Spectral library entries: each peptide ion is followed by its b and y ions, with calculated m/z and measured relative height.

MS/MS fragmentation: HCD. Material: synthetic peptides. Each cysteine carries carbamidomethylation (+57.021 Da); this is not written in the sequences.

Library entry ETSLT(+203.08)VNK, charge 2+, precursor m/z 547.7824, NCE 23
147.113[2.0] = y1
231.098[47.0] = b2
261.156[41.0] = y2
318.130[3.0] = b3
360.224[35.0] = y3
431.214[2.0] = b4
664.351[16.0] = y4
777.435[14.0] = y5
864.467[100.0] = y6
965.515[6.0] = y7

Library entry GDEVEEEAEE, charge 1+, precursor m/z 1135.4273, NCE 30
148.060[18.0] = y1
173.056[24.0] = b2
277.103[10.0] = y2
302.098[100.0] = b3
401.167[31.0] = b4
530.209[30.0] = b5
659.252[23.0] = b6
788.294[20.0] = b7
859.332[25.0] = b8

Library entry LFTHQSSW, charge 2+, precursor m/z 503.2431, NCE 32
205.097[100.0] = y1
261.160[13.0] = b2
292.129[30.0] = y2
499.266[14.0] = b4
507.220[10.0] = y4
627.325[26.0] = b5
644.279[14.0] = y5
714.357[19.0] = b6
745.326[34.0] = y6
801.389[16.0] = b7
892.395[27.0] = y7

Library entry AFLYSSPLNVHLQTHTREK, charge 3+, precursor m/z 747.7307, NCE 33
147.113[15.1] = y1
219.113[100.0] = b2
332.197[36.4] = b3
533.304[7.6] = y4
670.363[12.1] = y5
681.865[16.7] = y11^2
771.411[21.2] = y6
786.934[84.9] = y13^2
830.450[42.4] = y14^2
873.966[92.4] = y15^2
899.469[22.7] = y7
955.498[87.9] = y16^2
1012.040[28.8] = y17^2
1012.553[42.4] = y8
1149.612[56.1] = y9
1248.681[12.1] = y10
1362.724[7.6] = y11

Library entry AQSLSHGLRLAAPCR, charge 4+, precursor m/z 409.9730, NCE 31
175.119[9.0] = y1
200.103[8.0] = b2
216.605[3.0] = y3^2
335.150[2.0] = y2
384.214[32.0] = y10^3
413.224[22.0] = y11^3
422.235[3.0] = y7^2
432.202[14.0] = y3
450.919[5.0] = y12^3
478.777[6.0] = y8^2
479.930[10.0] = y13^3
503.239[7.0] = y4
507.287[71.0] = y9^2
574.277[6.0] = y5
575.817[37.0] = y10^2
619.333[100.0] = y11^2
675.875[13.0] = y12^2
687.361[8.0] = y6
719.391[7.0] = y13^2

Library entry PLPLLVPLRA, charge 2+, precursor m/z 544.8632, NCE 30
211.144[49.0] = b2
308.197[3.0] = b3
421.281[4.0] = b4
439.795[100.0] = y8^2
456.293[36.0] = y4
496.337[5.0] = y9^2
534.365[3.0] = b5
555.361[27.0] = y5
633.433[1.0] = b6
668.445[47.0] = y6
781.529[12.0] = y7
878.582[72.0] = y8
991.666[1.0] = y9

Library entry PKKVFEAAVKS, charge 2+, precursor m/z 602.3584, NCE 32
226.155[70.0] = b2
234.145[61.0] = y2
333.213[14.0] = y3
354.250[17.0] = b3
404.250[6.0] = y4
436.255[25.0] = b8^2
453.318[22.0] = b4
475.287[10.0] = y5
485.790[13.0] = b9^2
489.785[16.0] = y9^2
549.837[26.0] = b10^2
553.832[29.0] = y10^2
600.387[7.0] = b5
729.429[13.0] = b6
751.398[23.0] = y7
800.466[11.0] = b7
850.467[41.0] = y8
871.504[68.0] = b8
970.572[100.0] = b9
978.562[74.0] = y9
1106.657[7.0] = y10

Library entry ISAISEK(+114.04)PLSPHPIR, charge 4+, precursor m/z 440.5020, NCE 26
175.119[5.0] = y1
201.123[44.0] = b2
272.160[15.0] = b3
306.184[10.0] = y8^3
310.187[12.0] = y5^2
353.703[11.0] = y6^2
385.256[27.0] = y3
386.896[11.0] = y9^3
458.772[100.0] = y8^2
458.917[27.0] = b12^3
496.616[28.0] = y12^3
520.295[32.0] = y13^3
549.306[50.0] = y14^3
579.841[33.0] = y9^2
619.367[23.0] = y5
644.362[13.0] = y10^2
687.872[97.0] = b12^2
706.399[24.0] = y6
744.420[15.0] = y12^2
916.536[27.0] = y8

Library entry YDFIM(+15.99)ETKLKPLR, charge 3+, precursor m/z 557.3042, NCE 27
175.119[3.0] = y1
279.098[32.0] = b2
377.769[1.0] = y6^2
385.256[12.0] = y3
426.166[9.0] = b3
428.292[3.0] = y7^2
492.814[4.0] = y8^2
513.351[4.0] = y4
539.250[3.0] = b4
566.331[42.0] = y9^2
622.873[37.0] = y10^2
626.435[4.0] = y5
696.408[100.0] = y11^2
753.921[79.0] = y12^2
855.577[2.0] = y7

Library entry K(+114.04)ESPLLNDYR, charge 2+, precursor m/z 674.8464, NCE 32
175.119[11.0] = y1
338.182[54.0] = y2
372.188[21.0] = b2
453.209[4.0] = y3
459.220[26.0] = b3
556.273[2.0] = b4
567.252[14.0] = y4
669.357[3.0] = b5
680.336[16.0] = y5
782.441[3.0] = b6
793.420[7.0] = y6
890.473[73.0] = y7
977.505[100.0] = y8
1011.511[4.0] = b8
1106.548[25.0] = y9